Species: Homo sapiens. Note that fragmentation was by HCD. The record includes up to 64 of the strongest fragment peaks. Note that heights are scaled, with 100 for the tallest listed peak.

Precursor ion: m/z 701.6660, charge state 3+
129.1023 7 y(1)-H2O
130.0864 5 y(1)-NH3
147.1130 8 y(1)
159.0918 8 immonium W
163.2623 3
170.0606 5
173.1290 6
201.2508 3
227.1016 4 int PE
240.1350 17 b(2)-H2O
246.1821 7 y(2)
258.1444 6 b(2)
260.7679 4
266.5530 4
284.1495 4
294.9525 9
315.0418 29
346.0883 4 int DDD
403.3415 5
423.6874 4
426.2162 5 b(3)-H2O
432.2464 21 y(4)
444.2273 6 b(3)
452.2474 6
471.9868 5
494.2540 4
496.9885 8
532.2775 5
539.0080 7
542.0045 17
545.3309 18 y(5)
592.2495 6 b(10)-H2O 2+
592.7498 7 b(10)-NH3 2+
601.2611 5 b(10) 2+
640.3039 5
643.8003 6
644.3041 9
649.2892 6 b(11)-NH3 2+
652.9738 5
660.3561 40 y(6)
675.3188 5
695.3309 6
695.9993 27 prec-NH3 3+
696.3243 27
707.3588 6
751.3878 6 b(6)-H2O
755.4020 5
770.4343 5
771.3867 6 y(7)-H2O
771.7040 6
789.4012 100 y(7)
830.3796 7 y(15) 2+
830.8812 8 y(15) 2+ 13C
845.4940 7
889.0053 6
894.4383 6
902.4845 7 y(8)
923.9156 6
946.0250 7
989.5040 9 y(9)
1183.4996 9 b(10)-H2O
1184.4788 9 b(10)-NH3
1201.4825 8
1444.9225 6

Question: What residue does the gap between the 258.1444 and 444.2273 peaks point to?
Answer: The residue mass of tryptophan (W) is 186.0793, which matches the gap of 186.0829.

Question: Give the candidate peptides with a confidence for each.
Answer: EKWPEVDDDSIEDLGEVK
Estimated probability: 0.99

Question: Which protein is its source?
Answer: Density-regulated protein (DENR, O43583), residues 180 to 197.

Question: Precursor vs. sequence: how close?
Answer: m/z calculated: 701.6637. Resulting error: +3.3 ppm.

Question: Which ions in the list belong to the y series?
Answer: y1, y2, y4, y5, y6, y7, y8, y9 and y15.